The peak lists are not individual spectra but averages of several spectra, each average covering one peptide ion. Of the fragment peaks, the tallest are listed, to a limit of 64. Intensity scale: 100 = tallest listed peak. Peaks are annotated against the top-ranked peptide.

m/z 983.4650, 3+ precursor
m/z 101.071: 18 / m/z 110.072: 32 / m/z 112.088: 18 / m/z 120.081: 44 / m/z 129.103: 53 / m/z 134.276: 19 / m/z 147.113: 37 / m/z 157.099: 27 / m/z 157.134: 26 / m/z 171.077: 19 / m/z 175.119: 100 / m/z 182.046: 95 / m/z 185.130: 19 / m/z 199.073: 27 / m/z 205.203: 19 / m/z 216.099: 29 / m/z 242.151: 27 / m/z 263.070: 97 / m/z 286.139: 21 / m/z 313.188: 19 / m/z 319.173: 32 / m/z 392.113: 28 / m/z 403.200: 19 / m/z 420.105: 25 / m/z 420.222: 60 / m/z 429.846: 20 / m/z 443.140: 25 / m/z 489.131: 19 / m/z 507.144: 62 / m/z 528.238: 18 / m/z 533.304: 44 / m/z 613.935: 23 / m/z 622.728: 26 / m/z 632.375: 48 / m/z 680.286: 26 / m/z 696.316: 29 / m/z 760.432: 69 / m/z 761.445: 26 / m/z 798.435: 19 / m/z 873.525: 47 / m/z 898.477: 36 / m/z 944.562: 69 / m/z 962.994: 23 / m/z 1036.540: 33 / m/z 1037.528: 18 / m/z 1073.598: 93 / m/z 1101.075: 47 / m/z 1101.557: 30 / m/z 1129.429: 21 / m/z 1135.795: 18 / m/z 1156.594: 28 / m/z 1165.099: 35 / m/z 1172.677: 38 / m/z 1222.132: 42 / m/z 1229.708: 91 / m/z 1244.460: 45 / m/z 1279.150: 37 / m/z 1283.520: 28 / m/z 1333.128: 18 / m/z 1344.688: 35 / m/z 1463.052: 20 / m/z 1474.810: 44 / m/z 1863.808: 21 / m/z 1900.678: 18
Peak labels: 175.119 y_1; 319.173 y_3; 420.222 y_4; 533.304 y_5; 632.375 y_6; 760.432 y_7; 873.525 y_8; 944.562 y_9; 798.435 y_16²⁺; 898.477 y_18²⁺; 962.994 y_19²⁺; 1036.540 y_20²⁺; 1101.075 y_21²⁺; 1165.099 y_22²⁺; 1279.150 y_24²⁺; 263.070 b_2; 392.113 b_3; 507.144 b_4; 403.200 y_4-NH3; 1156.594 y_22-NH3²⁺; 199.073 b_2-CH4SO; 443.140 b_4-CH4SO; 489.131 b_4-H2O; 129.103 GV-CO internal; 157.099 GV internal; 157.134 AL-CO internal; 185.130 AL internal; 216.099 SAG internal; 242.151 LQ internal; 313.188 ALQ internal; 101.071 immonium Q; 112.088 immonium R-NH3; 120.081 immonium F; 761.445 y_7 M+1
Suggested sequence: DM[Oxidation]EDLQEFESLVSSAGVEALQVITGSR and a sodium ion in place of a proton (+21.982 Da), position not fixed by the fragments
Chance of being right: 99%
Source protein: GTPase HflX (hflX, P25519) | Residues: 23-49

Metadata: Source species: Escherichia coli. Fragmentation type: HCD.